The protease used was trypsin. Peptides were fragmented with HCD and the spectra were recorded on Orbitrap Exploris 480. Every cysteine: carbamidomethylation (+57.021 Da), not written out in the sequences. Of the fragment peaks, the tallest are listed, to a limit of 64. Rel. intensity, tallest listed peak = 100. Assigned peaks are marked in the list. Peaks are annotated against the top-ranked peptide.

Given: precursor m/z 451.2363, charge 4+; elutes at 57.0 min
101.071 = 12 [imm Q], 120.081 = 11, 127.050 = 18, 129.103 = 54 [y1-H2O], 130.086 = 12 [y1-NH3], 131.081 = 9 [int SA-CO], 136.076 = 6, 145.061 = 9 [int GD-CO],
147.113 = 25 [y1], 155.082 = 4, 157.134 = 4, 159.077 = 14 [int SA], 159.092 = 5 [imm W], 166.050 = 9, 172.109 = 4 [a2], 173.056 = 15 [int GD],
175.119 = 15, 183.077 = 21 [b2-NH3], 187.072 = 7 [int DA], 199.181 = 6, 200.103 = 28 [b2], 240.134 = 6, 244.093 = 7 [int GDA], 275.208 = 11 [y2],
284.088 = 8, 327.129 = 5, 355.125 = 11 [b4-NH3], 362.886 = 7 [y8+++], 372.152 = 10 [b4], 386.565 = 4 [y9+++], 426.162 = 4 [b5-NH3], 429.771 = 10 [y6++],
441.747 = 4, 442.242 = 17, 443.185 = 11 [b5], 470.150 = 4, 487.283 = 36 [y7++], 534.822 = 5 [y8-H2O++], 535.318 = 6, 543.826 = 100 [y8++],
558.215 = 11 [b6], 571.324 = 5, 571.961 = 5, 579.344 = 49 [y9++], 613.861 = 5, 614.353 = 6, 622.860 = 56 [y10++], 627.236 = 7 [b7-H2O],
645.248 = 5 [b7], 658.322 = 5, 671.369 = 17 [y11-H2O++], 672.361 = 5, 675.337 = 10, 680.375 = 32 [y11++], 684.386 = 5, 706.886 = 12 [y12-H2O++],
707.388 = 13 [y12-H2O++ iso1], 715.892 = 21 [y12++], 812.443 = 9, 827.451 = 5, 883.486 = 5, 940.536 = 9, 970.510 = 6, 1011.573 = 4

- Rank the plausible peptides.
  * AQGDADSALDRLWQKK - secure

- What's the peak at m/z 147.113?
  The peak at m/z 147.113 belongs to y1, i.e. the last residue (K), charge 1+.

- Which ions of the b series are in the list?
  b2, b4, b5, b6 and b7.

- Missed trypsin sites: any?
  2, after R11 and K15.

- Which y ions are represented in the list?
  y1, y2, y6, y7, y8, y9, y10, y11 and y12.